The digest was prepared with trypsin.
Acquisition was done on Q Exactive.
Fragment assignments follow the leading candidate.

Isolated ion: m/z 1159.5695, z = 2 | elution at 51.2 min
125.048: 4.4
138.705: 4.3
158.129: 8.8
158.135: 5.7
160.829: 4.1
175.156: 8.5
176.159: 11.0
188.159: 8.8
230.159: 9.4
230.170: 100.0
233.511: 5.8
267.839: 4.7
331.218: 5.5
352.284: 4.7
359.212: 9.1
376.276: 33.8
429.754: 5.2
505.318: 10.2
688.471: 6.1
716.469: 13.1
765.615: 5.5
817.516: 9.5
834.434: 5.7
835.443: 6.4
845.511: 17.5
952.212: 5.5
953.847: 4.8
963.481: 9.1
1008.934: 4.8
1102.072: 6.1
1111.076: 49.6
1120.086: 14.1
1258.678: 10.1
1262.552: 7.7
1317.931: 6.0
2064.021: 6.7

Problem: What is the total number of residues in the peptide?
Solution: 13 residues long.

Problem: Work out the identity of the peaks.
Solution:
  376.276 y1 +K(tmt)
  505.318 y2 +E
  834.434 y5 +AEE
  963.481 y6 +E
  359.212 b1 +(tmt)-E
  716.469 b2 +K(tmt)
  845.511 b3 +E
  1262.552 y9-H3PO4
  331.218 a1
  688.471 a2
  817.516 a3
  230.170 cleaved tag

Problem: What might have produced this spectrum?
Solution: (tmt)-EK(tmt)EIS(ph)DDEAEEEK(tmt)
Certainty: 0.99

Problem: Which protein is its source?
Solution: Heat shock protein HSP 90-beta (HSP90AB1, P08238), residues 222 to 234.

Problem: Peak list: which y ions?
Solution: y1, y2, y5 and y6.

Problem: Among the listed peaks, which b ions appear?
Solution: b1, b2 and b3.